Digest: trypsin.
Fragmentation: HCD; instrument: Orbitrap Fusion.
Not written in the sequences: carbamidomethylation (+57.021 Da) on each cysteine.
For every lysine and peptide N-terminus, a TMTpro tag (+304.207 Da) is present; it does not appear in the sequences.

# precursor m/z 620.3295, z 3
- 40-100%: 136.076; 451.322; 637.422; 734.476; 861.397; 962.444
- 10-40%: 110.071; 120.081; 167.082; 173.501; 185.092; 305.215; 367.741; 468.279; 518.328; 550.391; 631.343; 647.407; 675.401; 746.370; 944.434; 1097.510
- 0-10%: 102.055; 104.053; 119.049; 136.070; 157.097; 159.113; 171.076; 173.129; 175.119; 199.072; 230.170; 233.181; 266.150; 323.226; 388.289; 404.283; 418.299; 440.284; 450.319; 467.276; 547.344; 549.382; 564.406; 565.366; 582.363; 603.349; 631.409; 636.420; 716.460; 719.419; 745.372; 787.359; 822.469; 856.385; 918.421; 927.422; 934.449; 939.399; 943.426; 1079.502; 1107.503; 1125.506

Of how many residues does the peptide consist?
Peptide length = 10 residues.

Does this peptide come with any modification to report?
Modifications to report: none.

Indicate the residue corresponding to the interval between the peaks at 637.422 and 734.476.
Difference 97.054, in line with proline (P) (residue mass 97.053).

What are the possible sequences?
YYDDTYPSVK
Confidence: confident, 99%

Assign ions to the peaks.
136.076: Imm-Y | 157.097: int(PS-CO) | 167.082: int(PS-H2O) | 185.092: int(PS) | 305.215: cleaved tag | 367.741: y4^2+ | 440.284: a1 | 451.322: y1 | 468.279: b1 | 550.391: y2 | 603.349: a2 | 631.343: b2 | 637.422: y3 | 716.460: y4-H2O | 734.476: y4 | 746.370: b3 | 861.397: b4 | 934.449: a5 | 944.434: b5-H2O | 962.444: b5 | 1097.510: a6 | 1107.503: b6-H2O | 1125.506: b6

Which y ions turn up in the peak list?
y1, y2, y3 and y4.

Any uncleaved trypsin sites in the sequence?
Missed sites: 0.

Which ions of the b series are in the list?
b1, b2, b3, b4, b5 and b6.

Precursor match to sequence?
The calculated m/z comes out at 620.3288, for an error of +1.1 ppm.